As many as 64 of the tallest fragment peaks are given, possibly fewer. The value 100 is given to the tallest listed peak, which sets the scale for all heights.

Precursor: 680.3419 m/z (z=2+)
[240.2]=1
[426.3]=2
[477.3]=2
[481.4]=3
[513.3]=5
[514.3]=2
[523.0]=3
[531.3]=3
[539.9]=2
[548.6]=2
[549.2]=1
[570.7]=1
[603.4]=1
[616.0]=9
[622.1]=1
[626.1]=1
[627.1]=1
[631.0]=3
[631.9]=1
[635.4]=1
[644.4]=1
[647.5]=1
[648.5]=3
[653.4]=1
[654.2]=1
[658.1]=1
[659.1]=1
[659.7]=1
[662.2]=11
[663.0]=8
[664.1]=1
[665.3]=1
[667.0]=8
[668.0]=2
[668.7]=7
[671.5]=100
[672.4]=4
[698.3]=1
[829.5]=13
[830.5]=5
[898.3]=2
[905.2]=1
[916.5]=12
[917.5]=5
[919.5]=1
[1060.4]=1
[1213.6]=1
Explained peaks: y8 829.5 | y9 +S 916.5 | y10++ +K 523.0 | y12++ +GE 616.0 | b5 531.3 | b5-H2O 513.3 | precursor-H2O++ 671.5 | y8 isotope 830.5 | y9 isotope 917.5
Proposed sequence: EGEKSPENAATVK, confident, 99%
Precursor mass error: +1.1 ppm
Matched intensity: 64%
Neutral mass: 1358.669 Da

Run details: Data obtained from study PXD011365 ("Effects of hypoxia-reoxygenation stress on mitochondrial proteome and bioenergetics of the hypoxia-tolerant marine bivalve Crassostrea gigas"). The sample derives from Magallana gigas. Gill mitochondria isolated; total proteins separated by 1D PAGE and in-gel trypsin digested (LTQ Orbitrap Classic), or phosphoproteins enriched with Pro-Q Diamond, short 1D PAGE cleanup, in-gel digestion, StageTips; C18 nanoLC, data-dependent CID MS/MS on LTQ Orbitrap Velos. The digesting enzyme was trypsin. Frag. method: CID. Expect fragment mass errors of up to 0.5 m/z.